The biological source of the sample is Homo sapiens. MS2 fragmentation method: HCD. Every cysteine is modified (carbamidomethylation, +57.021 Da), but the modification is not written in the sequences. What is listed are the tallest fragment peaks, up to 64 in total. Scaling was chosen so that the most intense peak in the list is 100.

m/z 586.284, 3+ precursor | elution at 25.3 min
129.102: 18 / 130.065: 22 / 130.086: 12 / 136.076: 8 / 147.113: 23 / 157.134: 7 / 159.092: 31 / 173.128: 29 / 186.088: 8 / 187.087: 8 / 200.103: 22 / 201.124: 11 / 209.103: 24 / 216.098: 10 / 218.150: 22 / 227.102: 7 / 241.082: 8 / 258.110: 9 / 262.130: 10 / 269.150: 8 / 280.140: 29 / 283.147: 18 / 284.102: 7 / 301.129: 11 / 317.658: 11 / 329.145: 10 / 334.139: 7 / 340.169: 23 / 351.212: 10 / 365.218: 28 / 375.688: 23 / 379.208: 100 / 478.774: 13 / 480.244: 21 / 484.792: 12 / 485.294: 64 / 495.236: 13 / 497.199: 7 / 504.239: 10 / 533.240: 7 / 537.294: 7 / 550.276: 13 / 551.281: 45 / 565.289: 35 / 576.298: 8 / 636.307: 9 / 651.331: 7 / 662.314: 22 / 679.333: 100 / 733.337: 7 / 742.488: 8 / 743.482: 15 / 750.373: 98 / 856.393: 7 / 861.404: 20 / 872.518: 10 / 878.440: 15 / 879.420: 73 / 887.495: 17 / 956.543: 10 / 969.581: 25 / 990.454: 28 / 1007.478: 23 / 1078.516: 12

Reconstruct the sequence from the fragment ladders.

The precursor at m/z 586.284 with charge 3+ has a neutral mass of 1755.830 Da.

y ions read from the C-terminal end; the starting point is water plus a proton (19.018):
y1 147.113: +128.095 = K
y2 218.150: +71.037 = A
y3 365.218: +147.068 = F
y4 480.244: +115.026 = D
y5 551.281: +71.037 = A
y ion 879.420: +328.139 = a gap, not read here
Subtract the last y ion from the whole peptide (MH+): 877.42 = a gap, not read here

The b ions, taken from the N-terminus, build up from a proton (1.007):
b2 209.103: +208.096 = a gap, perhaps A + H
b3 280.140: +71.037 = A
b4 379.208: +99.068 = V
b5 565.289: +186.081 = W
b6 679.333: +114.044 = N
b7 750.373: +71.040 = A
b9 1007.478: +257.105 = a gap, perhaps A + W, or E + Q
b10 1078.516: +71.038 = A

Given the precursor mass, the b ion at 750.373 and the y ion at 879.420 break bonds that are 128.05 apart: Q
Given the precursor mass, the b ion at 1007.478 and the y ion at 879.420 break bonds that are 129.05 apart: E
Given the precursor mass, the b ion at 1078.516 and the y ion at 551.281 break bonds that are 128.05 apart: Q

These steps get as far as [gap 208.096]AVWNAQEAQADFAK, leaving the gaps open.

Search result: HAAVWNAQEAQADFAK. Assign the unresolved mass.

Gap 208.096 -> HA (208.096)
The whole peptide comes to 1755.833 Da, against 1755.830 measured.

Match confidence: almost certain, 99%
Assignments:
- b6, 679.333
- b4, 379.208
- b7, 750.373
- y8, 879.420
- y5, 551.281
- b5, 565.289
- immonium W, 159.092
- b3, 280.140
- y3, 365.218
- b2, 209.103
- b7^2, 375.688
- b9, 1007.478
- y1, 147.113
- b6^2, 340.169
- y2, 218.150
- int(AQ), 200.103
- y4, 480.244
- b8-NH3, 861.404
- y1-H2O, 129.102
- b5^2, 283.147
- b9-H2O^2, 495.236
- b10, 1078.516
- y1-NH3, 130.086
- y2-NH3, 201.124
- int(WN), 301.129
- int(AQE), 329.145
- b3-H2O, 262.130
- b9^2, 504.239
- a4, 351.212
- int(QE), 258.110
- int(NA), 186.088
- a5, 537.294
- b7-NH3, 733.337
- int(ADF), 334.139